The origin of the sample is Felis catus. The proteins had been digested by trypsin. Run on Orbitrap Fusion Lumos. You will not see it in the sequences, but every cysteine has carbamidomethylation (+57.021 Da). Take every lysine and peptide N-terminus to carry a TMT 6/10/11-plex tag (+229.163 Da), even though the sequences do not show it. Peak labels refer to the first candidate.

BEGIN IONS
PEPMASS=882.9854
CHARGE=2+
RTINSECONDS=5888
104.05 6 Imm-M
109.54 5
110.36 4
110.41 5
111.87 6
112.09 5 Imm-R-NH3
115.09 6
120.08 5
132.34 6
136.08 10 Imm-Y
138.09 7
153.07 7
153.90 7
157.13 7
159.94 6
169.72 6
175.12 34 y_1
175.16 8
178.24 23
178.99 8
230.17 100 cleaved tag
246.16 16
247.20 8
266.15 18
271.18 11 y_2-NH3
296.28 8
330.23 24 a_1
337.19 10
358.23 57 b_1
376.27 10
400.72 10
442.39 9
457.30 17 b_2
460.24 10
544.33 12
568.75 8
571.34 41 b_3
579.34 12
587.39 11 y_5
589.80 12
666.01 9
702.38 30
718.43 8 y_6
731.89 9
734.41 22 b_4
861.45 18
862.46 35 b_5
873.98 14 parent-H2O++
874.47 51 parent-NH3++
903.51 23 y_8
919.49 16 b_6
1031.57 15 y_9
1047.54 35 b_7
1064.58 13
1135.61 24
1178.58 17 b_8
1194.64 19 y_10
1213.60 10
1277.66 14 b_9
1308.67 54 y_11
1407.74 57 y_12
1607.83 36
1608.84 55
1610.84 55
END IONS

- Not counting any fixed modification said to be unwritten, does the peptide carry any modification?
  No modification to report.

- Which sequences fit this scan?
  QVNYQGQMVSLIR
Confidence in the match: high
Alternatives: -

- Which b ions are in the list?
  b1, b2, b3, b4, b5, b6, b7, b8 and b9.

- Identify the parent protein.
  Calpain-1 catalytic subunit (IARS1, A0ABI7ZY33), residues 367 to 379.

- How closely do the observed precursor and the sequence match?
  A theoretical m/z of 882.9850 puts the error at +0.4 ppm.